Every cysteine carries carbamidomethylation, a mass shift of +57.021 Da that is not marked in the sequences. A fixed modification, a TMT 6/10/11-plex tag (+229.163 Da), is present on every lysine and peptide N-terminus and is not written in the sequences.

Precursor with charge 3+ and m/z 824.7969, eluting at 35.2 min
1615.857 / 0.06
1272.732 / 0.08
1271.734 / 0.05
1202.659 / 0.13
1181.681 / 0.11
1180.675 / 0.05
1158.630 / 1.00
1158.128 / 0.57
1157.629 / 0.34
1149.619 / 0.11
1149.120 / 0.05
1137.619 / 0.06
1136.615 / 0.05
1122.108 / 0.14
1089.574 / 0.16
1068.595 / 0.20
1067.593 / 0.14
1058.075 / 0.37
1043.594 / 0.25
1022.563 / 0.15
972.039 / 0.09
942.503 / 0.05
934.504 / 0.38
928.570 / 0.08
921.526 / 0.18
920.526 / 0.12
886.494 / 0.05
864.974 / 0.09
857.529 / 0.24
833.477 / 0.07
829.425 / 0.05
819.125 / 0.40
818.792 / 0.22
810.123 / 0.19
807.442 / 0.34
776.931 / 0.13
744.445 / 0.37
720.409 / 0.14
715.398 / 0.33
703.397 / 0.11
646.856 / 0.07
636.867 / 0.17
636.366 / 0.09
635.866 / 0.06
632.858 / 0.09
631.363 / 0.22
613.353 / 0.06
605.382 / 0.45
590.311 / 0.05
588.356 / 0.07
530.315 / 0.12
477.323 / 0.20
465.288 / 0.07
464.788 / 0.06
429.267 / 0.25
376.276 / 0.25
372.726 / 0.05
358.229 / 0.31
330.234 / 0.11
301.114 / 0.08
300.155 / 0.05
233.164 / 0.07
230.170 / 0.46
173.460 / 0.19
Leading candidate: not identified
Neutral mass: 2471.369 Da

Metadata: Sample from Homo sapiens. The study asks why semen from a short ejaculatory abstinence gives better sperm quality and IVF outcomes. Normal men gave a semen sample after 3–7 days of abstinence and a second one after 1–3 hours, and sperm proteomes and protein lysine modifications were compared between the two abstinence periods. The sample: material: sperm from semen; clinical group: normal. Digestion of the proteins employed trypsin. The spectra come from Orbitrap Fusion, and fragmentation was by HCD.